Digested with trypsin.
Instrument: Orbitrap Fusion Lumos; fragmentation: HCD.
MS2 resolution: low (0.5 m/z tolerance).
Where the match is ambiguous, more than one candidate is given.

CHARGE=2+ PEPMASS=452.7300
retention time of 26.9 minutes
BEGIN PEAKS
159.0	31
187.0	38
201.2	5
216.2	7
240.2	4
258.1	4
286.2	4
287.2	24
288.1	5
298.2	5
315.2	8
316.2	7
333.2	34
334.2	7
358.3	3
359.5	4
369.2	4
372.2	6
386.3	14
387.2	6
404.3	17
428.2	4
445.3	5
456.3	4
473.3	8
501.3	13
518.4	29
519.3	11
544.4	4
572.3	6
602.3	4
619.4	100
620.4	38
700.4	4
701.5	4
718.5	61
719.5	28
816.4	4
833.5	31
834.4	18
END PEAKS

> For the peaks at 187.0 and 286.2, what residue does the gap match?
With a residue mass of 99.1, valine (V) matches the gap of 99.2.

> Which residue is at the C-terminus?
Lysine [K].

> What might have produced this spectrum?
ADVTNAWK
ID confidence: very strong, 99%

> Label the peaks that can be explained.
{"187.0": "b2", "258.1": "a3", "286.2": "b3", "315.2": "y2-H2O", "333.2": "y2", "369.2": "b4-H2O", "386.3": "y3-H2O", "404.3": "y3", "473.3": "a5", "501.3": "b5", "518.4": "y4", "519.3": "y4 isotope", "544.4": "a6", "572.3": "b6", "602.3": "y5-NH3", "619.4": "y5", "620.4": "y5 isotope", "700.4": "y6-H2O", "718.5": "y6", "719.5": "y6 isotope", "816.4": "y7-NH3", "833.5": "y7", "834.4": "y7 isotope"}

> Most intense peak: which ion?
The ion at m/z 619.4 is y5, corresponding to the last 5 residues (TNAWK), charge 1+.

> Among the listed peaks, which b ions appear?
b2, b3, b5 and b6.

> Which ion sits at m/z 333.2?
m/z 333.2: y2, the last 2 residues (WK), charge 1+.

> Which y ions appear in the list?
y2, y3, y4, y5, y6 and y7.